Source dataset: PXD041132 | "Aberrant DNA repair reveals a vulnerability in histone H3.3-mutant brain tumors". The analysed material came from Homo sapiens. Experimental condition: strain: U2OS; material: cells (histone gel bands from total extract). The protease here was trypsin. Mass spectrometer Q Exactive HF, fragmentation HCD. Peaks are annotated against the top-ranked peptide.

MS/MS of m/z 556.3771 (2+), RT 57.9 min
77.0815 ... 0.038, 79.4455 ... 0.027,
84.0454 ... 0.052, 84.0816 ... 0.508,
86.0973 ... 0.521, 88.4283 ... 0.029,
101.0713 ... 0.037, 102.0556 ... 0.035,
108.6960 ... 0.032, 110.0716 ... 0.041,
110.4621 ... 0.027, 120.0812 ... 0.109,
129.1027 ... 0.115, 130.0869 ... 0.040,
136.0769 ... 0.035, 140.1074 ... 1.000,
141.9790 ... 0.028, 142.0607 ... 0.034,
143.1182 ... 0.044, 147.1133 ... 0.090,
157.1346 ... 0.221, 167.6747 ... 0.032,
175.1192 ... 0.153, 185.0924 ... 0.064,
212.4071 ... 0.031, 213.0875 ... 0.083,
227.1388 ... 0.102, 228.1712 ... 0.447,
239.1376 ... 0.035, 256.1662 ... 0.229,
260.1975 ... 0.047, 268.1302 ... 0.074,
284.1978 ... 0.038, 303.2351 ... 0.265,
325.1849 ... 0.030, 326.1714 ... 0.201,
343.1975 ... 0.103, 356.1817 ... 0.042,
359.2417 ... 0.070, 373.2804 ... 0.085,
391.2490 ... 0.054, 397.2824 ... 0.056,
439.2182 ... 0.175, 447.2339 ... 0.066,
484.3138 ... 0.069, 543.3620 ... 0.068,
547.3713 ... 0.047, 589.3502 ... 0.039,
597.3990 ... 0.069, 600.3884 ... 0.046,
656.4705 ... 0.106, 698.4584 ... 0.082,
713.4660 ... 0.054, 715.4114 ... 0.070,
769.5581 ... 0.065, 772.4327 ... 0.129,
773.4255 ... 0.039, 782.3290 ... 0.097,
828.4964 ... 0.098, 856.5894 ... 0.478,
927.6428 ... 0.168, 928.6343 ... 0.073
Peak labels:
imm K-NH3	84.0816
imm L/I	86.0973
y1-H2O	129.1027
y1-NH3	130.0869
y1	147.1133
a1	157.1346
a2	228.1712
b2-NH3	239.1376
b2	256.1662
y2	260.1975
b3-H2O	325.1849
b3-NH3	326.1714
b3	343.1975
y3	373.2804
int(LVK[+56.0262])	397.2824
int(SLVK[+56.0262])	484.3138
precursor-H2O^2	547.3713
y5	656.4705
y6	769.5581
y7	856.5894
Likeliest peptide: K[+56.0262]ASLVK[+56.0262]LIK [90%]
Chemical formula: C53H98N12O13
Theoretical neutral mass: 1110.7376 Da
Share of listed intensity explained: 48%
Observed mass: 1110.740 Da
Stretches of unproven order: K1-A2, V5-K6